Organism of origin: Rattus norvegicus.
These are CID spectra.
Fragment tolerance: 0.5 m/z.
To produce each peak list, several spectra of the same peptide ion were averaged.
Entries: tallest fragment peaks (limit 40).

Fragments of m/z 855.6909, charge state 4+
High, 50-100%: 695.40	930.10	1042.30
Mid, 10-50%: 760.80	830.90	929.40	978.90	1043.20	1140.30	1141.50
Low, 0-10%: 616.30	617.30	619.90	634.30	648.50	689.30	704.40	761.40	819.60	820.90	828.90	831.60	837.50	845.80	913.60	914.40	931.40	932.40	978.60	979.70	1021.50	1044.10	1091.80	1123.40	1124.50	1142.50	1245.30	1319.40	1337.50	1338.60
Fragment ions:
- 1042.30: y19²⁺
- 695.40: y19³⁺
- 1091.80: y20²⁺ +V
- 1140.30: y21²⁺ +P
- 760.80: y21³⁺
- 1245.30: y23²⁺ +PL
- 929.40: y26³⁺ +PEA
- 978.90: y27³⁺ +F
- 634.30: b6
- 931.40: b9 +PEA
- 1337.50: b13
- 616.30: b6-H2O
- 932.40: b9 iso1
- 1338.60: b13 iso1
Best match: VTGTQFPEAPLPVPC[Carbamidomethyl]SPNDVSHGYVTVKPGIR - 90%
Modified residues: carbamidomethylation on C15 | Chemical formula: C153H239N41O46S | Explained intensity: 57% | Backbone bonds with an ion: 6 of 31 | Source protein: Bifunctional epoxide hydrolase 2 (Ephx2, P80299) | Location: 216-247 | Stretches of unproven order: V1-Q5, P7-A9, P10-L11, P14-R32